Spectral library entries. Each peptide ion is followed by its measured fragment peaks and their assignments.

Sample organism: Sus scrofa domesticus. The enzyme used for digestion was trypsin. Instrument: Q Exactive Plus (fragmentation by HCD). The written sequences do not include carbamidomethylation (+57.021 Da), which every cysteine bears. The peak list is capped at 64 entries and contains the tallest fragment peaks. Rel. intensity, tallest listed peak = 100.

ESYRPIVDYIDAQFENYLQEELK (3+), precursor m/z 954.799
101.071 -- 15 immonium Q;
120.081 -- 35 immonium F;
129.102 -- 10 y1-H2O;
130.086 -- 11 y1-NH3;
136.076 -- 97 immonium Y;
147.113 -- 21 y1;
159.076 -- 11 int DA-CO;
187.071 -- 21 int DA;
200.103 -- 17 int AQ;
211.144 -- 7 int PI;
229.118 -- 12 int ID;
249.123 -- 8 int FE-CO;
249.159 -- 9;
251.102 -- 13 int SY;
260.197 -- 22 y2;
277.118 -- 12 int FE;
279.097 -- 14 int DY;
315.129 -- 13 int DAQ;
371.229 -- 13 y3-H2O;
389.239 -- 12 y3;
391.161 -- 8 int FEN;
392.182 -- 18 int DYI;
425.239 -- 7 int PIVD;
480.743 -- 8 b8²⁺;
500.270 -- 9 y4-H2O;
507.208 -- 12 int DYID;
518.236 -- 7 b4-H2O;
518.281 -- 39 y4;
536.245 -- 15 b4;
548.276 -- 11;
562.274 -- 34 b9²⁺;
618.816 -- 10 b10²⁺;
628.329 -- 8 y5-H2O;
629.313 -- 14 y5-NH3;
646.340 -- 41 y5;
676.329 -- 20 b11²⁺;
711.847 -- 18 b12²⁺;
728.372 -- 12 b6-H2O;
746.383 -- 17 b6;
759.423 -- 51 y6;
762.374 -- 7;
817.458 -- 7 a7;
827.438 -- 9 b7-H2O;
845.451 -- 37 b7;
849.412 -- 10 b14²⁺;
922.487 -- 27 y7;
942.466 -- 20 b8-H2O;
960.477 -- 100 b8;
990.483 -- 9;
1036.529 -- 53 y8;
1052.487 -- 8 b17²⁺;
1105.528 -- 12 b9-H2O;
1123.541 -- 91 b9;
1147.564 -- 8 y9-H2O;
1148.548 -- 11 y9-NH3;
1165.573 -- 63 y9;
1208.632 -- 13 a10;
1236.625 -- 39 b10;
1312.642 -- 63 y10;
1351.652 -- 48 b11;
1422.688 -- 31 b12;
1440.697 -- 15 y11;
1550.746 -- 21 b13;
1626.766 -- 13 y13
Estimated confidence: 99%

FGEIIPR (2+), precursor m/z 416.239
102.055 -- 9 immonium E;
103.022 -- 17;
110.072 -- 12;
115.021 -- 3;
118.998 -- 4;
120.081 -- 100 immonium F;
129.102 -- 35;
129.391 -- 4;
130.086 -- 28;
133.086 -- 11;
136.076 -- 20;
143.234 -- 4;
147.044 -- 13;
147.113 -- 20;
157.133 -- 6;
159.092 -- 4;
160.043 -- 7;
164.438 -- 4;
175.119 -- 21 y1;
177.102 -- 13 a2;
178.053 -- 27;
185.129 -- 5;
185.165 -- 6;
185.537 -- 5;
185.773 -- 4;
187.025 -- 9;
197.128 -- 5;
201.123 -- 15;
204.135 -- 4;
205.035 -- 9;
205.097 -- 21 b2;
206.063 -- 18;
210.025 -- 27;
218.996 -- 6;
229.118 -- 5;
237.006 -- 7;
248.160 -- 15;
251.102 -- 4;
255.145 -- 9 y2-NH3;
259.072 -- 5;
272.171 -- 18 y2;
278.033 -- 10;
296.044 -- 5;
300.154 -- 5 int GEI;
319.111 -- 9;
319.197 -- 11;
320.146 -- 5;
334.142 -- 6 b3;
345.977 -- 9;
349.084 -- 24;
371.227 -- 6;
381.480 -- 4;
385.255 -- 11 y3;
408.274 -- 4;
437.234 -- 4;
455.030 -- 5;
470.924 -- 5;
471.143 -- 4;
498.339 -- 29 y4;
512.147 -- 19;
523.410 -- 5;
597.283 -- 6;
627.381 -- 21 y5;
684.403 -- 49 y6
Estimated confidence: 99%

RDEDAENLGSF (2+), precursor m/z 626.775
101.071 -- 15;
102.055 -- 14 immonium E;
108.536 -- 8;
112.380 -- 9;
120.081 -- 66 immonium F;
129.102 -- 14;
136.075 -- 18;
147.112 -- 15;
148.244 -- 10;
156.077 -- 9;
157.097 -- 11;
160.042 -- 12;
166.086 -- 52 y1;
173.127 -- 10;
178.053 -- 61;
189.477 -- 10;
196.733 -- 9;
201.122 -- 10;
210.025 -- 22;
226.898 -- 14;
229.118 -- 19;
234.028 -- 11;
235.107 -- 25 y2-H2O;
243.663 -- 9;
243.875 -- 9;
248.909 -- 8;
253.118 -- 29 y2;
259.842 -- 9;
292.128 -- 21 y3-H2O;
294.144 -- 12;
376.218 -- 12;
379.376 -- 9;
516.204 -- 14 b4;
590.865 -- 10;
695.920 -- 10;
716.280 -- 35 b6;
758.414 -- 10;
759.411 -- 12;
830.323 -- 100 b7;
868.424 -- 12;
915.408 -- 13 a8;
943.407 -- 18 b8;
977.924 -- 12;
994.187 -- 10;
1000.425 -- 36 b9;
1087.465 -- 13 b10;
1115.922 -- 11;
1155.542 -- 14;
1163.645 -- 11
Estimated confidence: 99%